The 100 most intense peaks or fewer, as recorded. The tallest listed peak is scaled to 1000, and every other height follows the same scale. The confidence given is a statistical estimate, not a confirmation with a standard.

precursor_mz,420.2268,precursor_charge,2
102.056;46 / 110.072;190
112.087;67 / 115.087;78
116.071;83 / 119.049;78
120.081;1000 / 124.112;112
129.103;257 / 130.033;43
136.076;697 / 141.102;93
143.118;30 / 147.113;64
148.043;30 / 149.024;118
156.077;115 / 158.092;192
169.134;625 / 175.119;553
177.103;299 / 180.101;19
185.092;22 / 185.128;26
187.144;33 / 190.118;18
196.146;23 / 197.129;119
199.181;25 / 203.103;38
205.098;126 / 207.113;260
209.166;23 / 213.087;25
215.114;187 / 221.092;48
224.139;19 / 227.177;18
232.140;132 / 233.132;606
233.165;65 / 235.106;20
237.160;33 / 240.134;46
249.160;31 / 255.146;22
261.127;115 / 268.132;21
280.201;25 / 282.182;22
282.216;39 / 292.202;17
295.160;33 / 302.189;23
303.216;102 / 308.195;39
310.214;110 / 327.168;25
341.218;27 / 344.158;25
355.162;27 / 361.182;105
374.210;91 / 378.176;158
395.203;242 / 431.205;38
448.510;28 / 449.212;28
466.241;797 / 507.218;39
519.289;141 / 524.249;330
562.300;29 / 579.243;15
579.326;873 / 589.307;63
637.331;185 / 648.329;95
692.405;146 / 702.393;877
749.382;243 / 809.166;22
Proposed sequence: M[Oxidation]LLAYGR, probability 99%
Modified residues: oxidation on M1
Theoretical neutral mass: 838.4371 Da
Mass error: +2.3 ppm
Share of listed intensity explained: 46%
Bonds covered: 6 of 6
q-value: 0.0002
Peaks accounted for:
m/z 112.087: imm R-NH3
m/z 136.076: imm Y
m/z 158.092: y1-NH3
m/z 175.119: y1
m/z 185.128: int LA
m/z 197.129: b2-CH4SO
m/z 199.181: int LL-CO
m/z 207.113: int AY-CO
m/z 215.114: y2-NH3
m/z 221.092: int YG
m/z 227.177: int LL
m/z 232.140: y2
m/z 233.132: a2
m/z 235.106: int AY
m/z 261.127: b2
m/z 310.214: b3-CH4SO
m/z 374.210: b3
m/z 378.176: y3-NH3
m/z 395.203: y3
m/z 449.212: y4-NH3
m/z 466.241: y4
m/z 562.300: y5-NH3
m/z 579.326: y5
m/z 692.405: y6

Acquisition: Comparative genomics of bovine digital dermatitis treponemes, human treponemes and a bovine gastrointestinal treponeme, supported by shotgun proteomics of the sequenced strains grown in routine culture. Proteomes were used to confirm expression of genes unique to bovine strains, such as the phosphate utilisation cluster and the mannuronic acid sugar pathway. Sample details: organism: Treponema pedis; material: cell pellet. Digestion protease: trypsin. Acquisition was done on Q Exactive.